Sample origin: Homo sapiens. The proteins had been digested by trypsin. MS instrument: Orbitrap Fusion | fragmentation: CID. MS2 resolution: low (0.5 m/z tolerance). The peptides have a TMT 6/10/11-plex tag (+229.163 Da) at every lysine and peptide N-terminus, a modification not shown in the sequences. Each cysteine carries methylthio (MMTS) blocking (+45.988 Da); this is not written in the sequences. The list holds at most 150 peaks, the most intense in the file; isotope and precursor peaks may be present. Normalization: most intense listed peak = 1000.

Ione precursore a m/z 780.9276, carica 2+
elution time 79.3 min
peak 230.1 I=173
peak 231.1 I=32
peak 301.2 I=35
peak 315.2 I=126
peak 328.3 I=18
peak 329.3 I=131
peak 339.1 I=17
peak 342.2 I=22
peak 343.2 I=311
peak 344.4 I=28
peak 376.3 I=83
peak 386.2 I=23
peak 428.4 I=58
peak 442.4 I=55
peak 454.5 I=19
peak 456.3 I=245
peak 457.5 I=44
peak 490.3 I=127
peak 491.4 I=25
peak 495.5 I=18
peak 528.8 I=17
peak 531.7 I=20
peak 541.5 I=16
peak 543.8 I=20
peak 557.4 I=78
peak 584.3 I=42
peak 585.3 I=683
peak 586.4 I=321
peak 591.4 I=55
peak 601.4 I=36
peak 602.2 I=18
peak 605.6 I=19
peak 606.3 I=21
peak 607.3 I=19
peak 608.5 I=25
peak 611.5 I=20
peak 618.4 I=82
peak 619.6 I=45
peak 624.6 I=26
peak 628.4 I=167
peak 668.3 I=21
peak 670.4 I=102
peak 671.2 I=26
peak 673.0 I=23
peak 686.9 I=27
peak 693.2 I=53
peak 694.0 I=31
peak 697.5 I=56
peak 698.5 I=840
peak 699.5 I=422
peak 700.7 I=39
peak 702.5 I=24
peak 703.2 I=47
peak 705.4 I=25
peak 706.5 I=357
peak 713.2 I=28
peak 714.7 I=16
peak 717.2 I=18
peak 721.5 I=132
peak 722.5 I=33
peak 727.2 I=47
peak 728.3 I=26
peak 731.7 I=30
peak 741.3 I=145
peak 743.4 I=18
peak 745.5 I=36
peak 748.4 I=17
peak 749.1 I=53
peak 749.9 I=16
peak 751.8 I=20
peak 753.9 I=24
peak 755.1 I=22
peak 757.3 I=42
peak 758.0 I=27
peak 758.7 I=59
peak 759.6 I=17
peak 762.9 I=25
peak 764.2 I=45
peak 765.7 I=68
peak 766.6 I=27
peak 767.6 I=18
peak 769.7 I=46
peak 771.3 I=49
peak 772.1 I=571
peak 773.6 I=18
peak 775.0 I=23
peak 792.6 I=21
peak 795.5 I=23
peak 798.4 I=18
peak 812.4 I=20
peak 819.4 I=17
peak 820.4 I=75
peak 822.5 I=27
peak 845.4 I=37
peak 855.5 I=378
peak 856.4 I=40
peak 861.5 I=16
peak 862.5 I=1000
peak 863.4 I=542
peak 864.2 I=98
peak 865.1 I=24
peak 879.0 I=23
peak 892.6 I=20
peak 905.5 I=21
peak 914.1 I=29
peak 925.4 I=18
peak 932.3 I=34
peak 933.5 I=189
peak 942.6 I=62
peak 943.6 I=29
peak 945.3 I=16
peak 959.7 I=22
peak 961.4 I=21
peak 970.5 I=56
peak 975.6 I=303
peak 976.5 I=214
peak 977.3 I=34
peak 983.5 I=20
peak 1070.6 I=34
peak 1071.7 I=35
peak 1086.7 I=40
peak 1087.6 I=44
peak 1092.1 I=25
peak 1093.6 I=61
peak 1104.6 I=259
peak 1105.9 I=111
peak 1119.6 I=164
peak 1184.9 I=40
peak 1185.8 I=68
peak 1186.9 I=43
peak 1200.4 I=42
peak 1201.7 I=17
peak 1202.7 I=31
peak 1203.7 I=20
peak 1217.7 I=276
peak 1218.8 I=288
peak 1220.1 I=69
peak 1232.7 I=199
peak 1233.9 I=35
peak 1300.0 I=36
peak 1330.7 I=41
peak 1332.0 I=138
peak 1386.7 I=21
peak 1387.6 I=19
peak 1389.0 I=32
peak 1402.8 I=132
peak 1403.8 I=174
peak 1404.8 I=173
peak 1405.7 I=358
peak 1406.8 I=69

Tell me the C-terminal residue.
R (arginine).

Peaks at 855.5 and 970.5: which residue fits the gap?
With a residue mass of 115.0, aspartate (D) matches the gap of 115.0.

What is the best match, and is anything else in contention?
VICDNIPGLVSR
Reliability: 0.99
Alternatives: n/a

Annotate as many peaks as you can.
  628.4 y(6)
  315.2 y(6)^2+
  741.3 y(7)
  855.5 y(8)
  970.5 y(9)
  1119.6 y(10)
  1232.7 y(11)
  329.3 b(1)
  442.4 b(2)
  591.4 b(3)
  706.5 b(4)
  820.4 b(5)
  933.5 b(6)
  1087.6 b(8)
  1386.7 b(11)
  343.2 y(3)-H2O
  456.3 y(4)-H2O
  1070.6 b(8)-NH3
  301.2 a(1)
  772.1 p-H2O^2+
  457.5 y(4)-H2O M+1
  856.4 y(8) M+1
  1233.9 y(11) M+1
  1387.6 b(11) M+1

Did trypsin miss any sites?
None were missed.

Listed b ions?
b1, b2, b3, b4, b5, b6, b8 and b11.

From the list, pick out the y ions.
y6, y7, y8, y9, y10 and y11.

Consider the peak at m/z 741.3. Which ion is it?
That peak, m/z 741.3, is y(7): the last 7 residues (IPGLVSR), charge 1+.